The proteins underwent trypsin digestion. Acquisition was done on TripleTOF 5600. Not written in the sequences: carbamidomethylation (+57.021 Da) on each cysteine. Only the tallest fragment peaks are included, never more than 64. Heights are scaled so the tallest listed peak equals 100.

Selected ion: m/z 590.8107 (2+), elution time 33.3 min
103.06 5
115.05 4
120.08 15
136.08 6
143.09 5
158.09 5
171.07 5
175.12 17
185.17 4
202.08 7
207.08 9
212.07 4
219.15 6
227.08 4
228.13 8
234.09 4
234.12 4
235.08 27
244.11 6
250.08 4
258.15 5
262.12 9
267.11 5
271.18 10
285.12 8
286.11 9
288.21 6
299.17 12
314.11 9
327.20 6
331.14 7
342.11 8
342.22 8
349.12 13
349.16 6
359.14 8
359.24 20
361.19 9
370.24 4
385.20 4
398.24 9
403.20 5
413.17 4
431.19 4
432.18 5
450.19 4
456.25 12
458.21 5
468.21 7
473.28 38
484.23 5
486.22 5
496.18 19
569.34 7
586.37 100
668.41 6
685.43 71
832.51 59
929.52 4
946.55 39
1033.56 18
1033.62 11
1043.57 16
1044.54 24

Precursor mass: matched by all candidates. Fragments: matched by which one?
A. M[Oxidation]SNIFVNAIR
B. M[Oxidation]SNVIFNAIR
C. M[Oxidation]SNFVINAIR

Candidate C. Matches among the b and y ions: 9 for A, 9 for B and 12 for C.

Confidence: almost certain
Peak assignments: 120.08 imm F, 158.09 y1-NH3, 171.07 b2-CH4SO, 175.12 y1, 202.08 internal SN, 207.08 a2, 228.13 internal IN, 235.08 b2, 271.18 y2-NH3, 285.12 b3-CH4SO, 288.21 y2, 299.17 internal INA, 327.20 internal VIN, 342.22 y3-NH3, 349.12 b3, 359.24 y3, 361.19 internal NFV, 398.24 internal VINA, 456.25 y4-NH3, 473.28 y4, 496.18 b4, 569.34 y5-NH3, 586.37 y5, 668.41 y6-NH3, 685.43 y6, 832.51 y7, 929.52 y8-NH3, 946.55 y8, 1033.56 y9